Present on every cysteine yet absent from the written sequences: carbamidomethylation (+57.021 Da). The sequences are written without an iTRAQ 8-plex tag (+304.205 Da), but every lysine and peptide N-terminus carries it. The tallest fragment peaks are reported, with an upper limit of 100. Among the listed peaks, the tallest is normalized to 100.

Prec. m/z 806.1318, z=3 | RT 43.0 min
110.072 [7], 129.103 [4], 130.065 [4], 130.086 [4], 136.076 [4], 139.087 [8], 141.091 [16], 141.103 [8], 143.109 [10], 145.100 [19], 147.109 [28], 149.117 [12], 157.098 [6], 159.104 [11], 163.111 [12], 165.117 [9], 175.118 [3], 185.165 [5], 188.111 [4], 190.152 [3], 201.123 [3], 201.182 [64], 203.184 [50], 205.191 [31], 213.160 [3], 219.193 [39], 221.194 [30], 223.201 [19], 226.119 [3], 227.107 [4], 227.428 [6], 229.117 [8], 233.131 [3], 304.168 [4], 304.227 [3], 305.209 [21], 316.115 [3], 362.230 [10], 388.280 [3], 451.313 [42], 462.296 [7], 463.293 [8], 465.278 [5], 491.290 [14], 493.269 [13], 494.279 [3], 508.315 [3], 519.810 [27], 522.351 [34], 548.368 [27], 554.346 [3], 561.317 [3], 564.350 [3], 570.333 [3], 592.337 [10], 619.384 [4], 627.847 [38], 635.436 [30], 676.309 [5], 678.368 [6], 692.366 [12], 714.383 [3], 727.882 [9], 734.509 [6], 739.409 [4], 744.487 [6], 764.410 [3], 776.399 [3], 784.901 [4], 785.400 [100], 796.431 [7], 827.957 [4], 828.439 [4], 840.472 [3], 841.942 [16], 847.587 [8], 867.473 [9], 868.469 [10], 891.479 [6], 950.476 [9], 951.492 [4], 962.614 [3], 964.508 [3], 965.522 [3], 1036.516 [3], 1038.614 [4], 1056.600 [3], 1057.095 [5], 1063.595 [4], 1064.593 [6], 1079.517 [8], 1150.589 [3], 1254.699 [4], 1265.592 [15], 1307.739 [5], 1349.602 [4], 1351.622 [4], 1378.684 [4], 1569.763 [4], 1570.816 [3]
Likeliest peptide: WKDTDEADLVLAK
Estimated probability: 99%
Next best: none
Calculated mass: 2415.3778 Da | Precursor error: -1.7 ppm | Explained intensity: 37% | Bonds covered: 12 of 12 | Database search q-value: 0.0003 | From protein: Chromobox 5 (CBX5, A0A452G643) | Residues: 142-154 | Measured neutral mass: 2415.374 Da | Stretches of unproven order: none
Ion assignments:
- 305.209: whole tag
- 316.115: internal DEA
- 451.313: y1
- 462.296: b2²⁺
- 463.293: a1
- 491.290: b1
- 519.810: b3²⁺
- 522.351: y2
- 570.333: b4²⁺
- 627.847: b5²⁺
- 635.436: y3
- 692.366: b6²⁺
- 727.882: b7²⁺
- 734.509: y4
- 764.410: internal KDTD
- 776.399: b8-H2O²⁺
- 785.400: b8²⁺
- 841.942: b9²⁺
- 847.587: y5
- 891.479: b10²⁺
- 962.614: y6
- 1038.614: b3
- 1254.699: b5

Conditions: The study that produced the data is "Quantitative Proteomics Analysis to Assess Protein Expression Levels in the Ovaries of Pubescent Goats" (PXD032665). In terms of species, the sample is from Capra hircus. Sample conditions: strain: Anhui white goat; material: ovary; itraq mix: prepubertal and pubertal ovaries. Proteins were cut into peptides with trypsin. Data were collected on Q Exactive HF.